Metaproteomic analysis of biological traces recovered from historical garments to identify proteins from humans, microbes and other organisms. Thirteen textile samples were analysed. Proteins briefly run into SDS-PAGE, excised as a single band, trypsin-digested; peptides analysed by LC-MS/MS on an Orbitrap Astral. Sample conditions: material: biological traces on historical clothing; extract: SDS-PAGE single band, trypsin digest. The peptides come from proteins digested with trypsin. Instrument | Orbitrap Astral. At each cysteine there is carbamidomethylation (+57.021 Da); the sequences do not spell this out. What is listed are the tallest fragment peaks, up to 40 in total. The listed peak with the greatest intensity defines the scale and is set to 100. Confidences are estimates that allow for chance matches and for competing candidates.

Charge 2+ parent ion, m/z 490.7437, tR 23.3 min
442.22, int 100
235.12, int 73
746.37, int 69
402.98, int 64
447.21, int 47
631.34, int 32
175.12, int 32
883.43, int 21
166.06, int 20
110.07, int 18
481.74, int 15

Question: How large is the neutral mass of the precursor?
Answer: A neutral mass of 979.473 Da follows from (m/z − 1.00728) × 2.

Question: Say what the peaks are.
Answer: y1 +R (175.12), y5 (631.34), y6 +D (746.37), y7 +H (883.43), y7 2+ (442.22), b2 +PH (235.12), parent-H2O 2+ (481.74), immonium H (110.07)

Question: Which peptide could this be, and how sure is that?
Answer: PHDDLVER
Certainty: 0.99

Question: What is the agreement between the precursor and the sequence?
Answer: The m/z calculates to 490.7434, so the error is +0.5 ppm.

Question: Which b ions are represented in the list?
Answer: b2.

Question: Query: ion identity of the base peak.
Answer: The ion observed at m/z 442.22 is y7 2+. It represents the last 7 residues (HDDLVER), charge 2+.